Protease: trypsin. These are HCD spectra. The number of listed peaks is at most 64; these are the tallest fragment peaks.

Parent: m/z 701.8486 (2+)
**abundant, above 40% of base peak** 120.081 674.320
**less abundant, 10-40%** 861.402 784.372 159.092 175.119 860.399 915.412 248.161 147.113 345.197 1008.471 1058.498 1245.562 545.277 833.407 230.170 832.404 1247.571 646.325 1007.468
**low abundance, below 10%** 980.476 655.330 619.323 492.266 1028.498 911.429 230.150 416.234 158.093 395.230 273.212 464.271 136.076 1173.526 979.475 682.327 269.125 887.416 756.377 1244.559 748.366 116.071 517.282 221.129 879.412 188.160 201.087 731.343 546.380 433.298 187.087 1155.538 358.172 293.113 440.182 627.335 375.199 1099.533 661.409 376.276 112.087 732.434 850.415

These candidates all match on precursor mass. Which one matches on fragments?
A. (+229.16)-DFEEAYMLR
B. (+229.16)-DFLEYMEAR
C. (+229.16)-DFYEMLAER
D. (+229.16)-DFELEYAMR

C: (+229.16)-DFYEMLAER.

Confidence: very strong, 99%
Annotated peaks:
112.087	R-NH3 immonium
120.081	F immonium
136.076	Y immonium
158.093	y1-NH3
175.119	y1
230.170	tag ion
345.197	b1
358.172	y3-NH3
375.199	y3
440.182	int(FYE)
464.271	a2
492.266	b2
619.323	y5
627.335	a3
655.330	b3
731.343	y6-NH3
748.366	y6
756.377	a4
784.372	b4
887.416	a5
911.429	y7
915.412	b5
1028.498	b6
1058.498	y8
1099.533	b7